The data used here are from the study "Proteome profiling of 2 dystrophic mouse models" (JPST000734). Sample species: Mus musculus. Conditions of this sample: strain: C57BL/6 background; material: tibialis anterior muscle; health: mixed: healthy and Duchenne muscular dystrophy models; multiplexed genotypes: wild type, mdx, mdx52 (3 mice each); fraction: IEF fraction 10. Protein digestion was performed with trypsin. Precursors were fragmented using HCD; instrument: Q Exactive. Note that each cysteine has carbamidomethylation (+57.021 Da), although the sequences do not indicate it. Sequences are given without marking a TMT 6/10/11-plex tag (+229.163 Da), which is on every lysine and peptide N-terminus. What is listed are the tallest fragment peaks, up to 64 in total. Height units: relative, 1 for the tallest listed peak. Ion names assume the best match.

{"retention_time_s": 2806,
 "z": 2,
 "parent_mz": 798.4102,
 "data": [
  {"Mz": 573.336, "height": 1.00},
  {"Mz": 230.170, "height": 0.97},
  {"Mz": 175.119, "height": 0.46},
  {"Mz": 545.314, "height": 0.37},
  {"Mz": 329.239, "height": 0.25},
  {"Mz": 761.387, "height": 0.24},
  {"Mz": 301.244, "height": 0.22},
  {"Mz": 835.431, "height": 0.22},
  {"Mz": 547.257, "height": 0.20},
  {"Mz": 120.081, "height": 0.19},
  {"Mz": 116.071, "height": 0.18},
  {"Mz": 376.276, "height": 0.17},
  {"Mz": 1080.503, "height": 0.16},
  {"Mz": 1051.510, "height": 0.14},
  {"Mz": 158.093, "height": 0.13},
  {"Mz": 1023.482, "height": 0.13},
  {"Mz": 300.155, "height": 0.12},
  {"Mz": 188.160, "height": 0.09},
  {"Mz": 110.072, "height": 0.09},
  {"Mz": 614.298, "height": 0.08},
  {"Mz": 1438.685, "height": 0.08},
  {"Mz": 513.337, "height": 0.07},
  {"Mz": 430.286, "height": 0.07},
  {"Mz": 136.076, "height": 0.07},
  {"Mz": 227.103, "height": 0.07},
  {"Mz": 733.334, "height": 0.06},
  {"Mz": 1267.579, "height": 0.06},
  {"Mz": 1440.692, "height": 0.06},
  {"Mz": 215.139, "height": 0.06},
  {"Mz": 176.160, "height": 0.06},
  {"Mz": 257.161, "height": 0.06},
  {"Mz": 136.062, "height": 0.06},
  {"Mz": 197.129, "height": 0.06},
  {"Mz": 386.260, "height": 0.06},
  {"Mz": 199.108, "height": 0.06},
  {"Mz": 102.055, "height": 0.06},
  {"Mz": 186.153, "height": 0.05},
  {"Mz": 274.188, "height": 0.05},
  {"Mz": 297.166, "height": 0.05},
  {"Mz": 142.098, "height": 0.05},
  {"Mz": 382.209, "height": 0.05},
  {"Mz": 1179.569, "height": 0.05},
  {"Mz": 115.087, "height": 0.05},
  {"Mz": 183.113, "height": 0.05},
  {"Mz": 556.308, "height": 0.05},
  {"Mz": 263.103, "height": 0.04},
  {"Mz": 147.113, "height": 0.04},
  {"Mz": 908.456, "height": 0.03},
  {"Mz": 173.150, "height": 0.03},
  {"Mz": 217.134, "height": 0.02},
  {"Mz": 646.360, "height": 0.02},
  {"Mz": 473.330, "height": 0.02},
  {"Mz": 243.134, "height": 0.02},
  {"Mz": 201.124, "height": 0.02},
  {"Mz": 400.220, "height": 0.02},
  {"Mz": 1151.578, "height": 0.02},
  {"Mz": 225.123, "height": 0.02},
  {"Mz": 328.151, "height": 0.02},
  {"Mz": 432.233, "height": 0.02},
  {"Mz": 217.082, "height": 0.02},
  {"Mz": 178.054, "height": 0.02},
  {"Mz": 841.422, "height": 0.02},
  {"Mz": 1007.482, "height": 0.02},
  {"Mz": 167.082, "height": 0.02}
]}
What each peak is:
175.119  y1+
274.188  y2+
573.336  y5+
835.431  y7+
1051.510  y9+
1267.579  y11+
329.239  b1+
430.286  b2+
545.314  b3+
646.360  b4+
761.387  b5+
908.456  b6+
1023.482  b7+
1080.503  b8+
1179.569  b9+
158.093  y1-NH3+
257.161  y2-NH3+
400.220  y3-NH3+
556.308  y5-NH3+
301.244  a1+
1151.578  a9+
215.139  int. VE[Methyl]-CO
217.082  int. TD
225.123  int. VE[Methyl]-H2O
243.134  int. VE[Methyl]
263.103  int. DF
300.155  int. GVE[Methyl]
120.081  F immonium
230.170  tag ion
Top candidate: VTDTDFDGVE[Methyl]VR (confidence 0.90)
Formula: C66[13C]4H111N16[15N]O25
Calculated monoisotopic mass: 1594.8042 Da
Error: +1.1 ppm
Bonds covered: 11 of 11
Residues whose order the peaks leave open: none